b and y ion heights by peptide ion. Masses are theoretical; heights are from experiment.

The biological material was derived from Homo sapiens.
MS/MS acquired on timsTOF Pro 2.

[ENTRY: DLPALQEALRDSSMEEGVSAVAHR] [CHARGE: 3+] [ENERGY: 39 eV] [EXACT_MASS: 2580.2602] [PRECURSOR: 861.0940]
MZ;Intensity;ion
312.178;41;y2
326.171;59;b3
370.214;13;y7^2
397.208;39;b4
482.283;100;y4
510.292;55;b5
527.767;55;y10^2
553.320;83;y5
554.311;30;b10^2
636.804;22;y12^2
638.351;31;b6
640.353;61;y6
655.341;11;b12^2
739.421;25;y7
767.393;23;b7
796.442;43;y8
907.944;40;y17^2
925.485;25;y9
972.466;79;y18^2
1036.495;10;y19^2
1054.528;60;y10
1107.616;48;b10
1128.556;59;y21^2
1177.082;44;y22^2
1272.600;53;y12
1396.707;22;b13
1474.659;31;y14

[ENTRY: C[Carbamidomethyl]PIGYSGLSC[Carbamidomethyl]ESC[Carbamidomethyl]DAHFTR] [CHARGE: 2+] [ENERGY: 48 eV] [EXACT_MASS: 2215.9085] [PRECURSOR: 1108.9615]
MZ;Intensity;ion
371.175;48;b3
591.260;59;b5
631.331;23;y5
678.292;100;b6
935.429;33;b9
993.421;20;y8
1122.463;18;y9
1369.526;38;y11
1539.631;26;y13

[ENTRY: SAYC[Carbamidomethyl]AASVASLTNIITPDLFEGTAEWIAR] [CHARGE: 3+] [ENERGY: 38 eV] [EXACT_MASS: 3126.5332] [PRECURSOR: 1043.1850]
MZ;Intensity;ion
322.140;61;b3
545.319;100;y4
624.245;27;b6
674.362;13;y5
711.277;33;b7
745.399;28;y6
752.875;55;y13^2
803.399;99;y14^2
810.345;64;b8
968.414;47;b10
1124.086;36;y20^2
1159.605;39;y21^2
1179.579;29;y10
1407.690;53;y12
1409.673;44;b14
1504.743;15;y13
1520.758;16;y28^2
1605.791;36;y14

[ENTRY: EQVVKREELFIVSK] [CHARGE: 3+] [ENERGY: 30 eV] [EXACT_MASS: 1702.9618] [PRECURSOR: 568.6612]
MZ;Intensity;ion
234.145;11;y2
333.213;85;y3
446.297;31;y4
556.309;57;b9^2
560.822;43;y9^2
593.366;55;y5
624.869;100;y10^2
629.843;26;b10^2
674.403;100;y11^2
686.385;48;b11^2
706.450;51;y6
723.938;76;y12^2
779.435;44;b13^2
1258.679;24;b10